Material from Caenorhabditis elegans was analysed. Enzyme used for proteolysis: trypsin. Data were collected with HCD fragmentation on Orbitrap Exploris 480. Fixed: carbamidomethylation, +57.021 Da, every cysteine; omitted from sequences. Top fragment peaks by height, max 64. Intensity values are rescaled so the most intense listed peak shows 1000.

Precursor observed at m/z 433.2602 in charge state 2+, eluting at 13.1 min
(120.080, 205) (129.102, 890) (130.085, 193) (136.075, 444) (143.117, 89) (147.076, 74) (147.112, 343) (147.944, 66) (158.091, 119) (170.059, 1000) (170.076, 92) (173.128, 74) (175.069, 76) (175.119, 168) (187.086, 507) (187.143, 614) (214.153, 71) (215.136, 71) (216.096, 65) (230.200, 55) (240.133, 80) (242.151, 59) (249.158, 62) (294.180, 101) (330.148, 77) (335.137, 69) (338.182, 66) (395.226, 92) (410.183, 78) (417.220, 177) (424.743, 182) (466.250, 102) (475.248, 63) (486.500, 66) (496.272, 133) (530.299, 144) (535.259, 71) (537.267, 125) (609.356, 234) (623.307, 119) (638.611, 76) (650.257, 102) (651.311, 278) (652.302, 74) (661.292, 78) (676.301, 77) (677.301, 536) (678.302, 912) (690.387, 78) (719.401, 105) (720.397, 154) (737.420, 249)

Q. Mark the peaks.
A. 129.102 (y1-H2O), 147.112 (y1), 737.420 (y6), 609.356 (y5), 120.080 (immonium F), 130.085 (y1-NH3), 424.743 (prec-NH3²⁺), 720.397 (y6-NH3), 496.272 (y4), 719.401 (b6), 294.180 (y2), 395.226 (y3), 240.133 (b2-NH3)

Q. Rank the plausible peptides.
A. KQLTTFK, 0.99

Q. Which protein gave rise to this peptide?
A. RRM domain-containing protein (CELE_H05C05.1, H2L0A8), residues 63 to 69.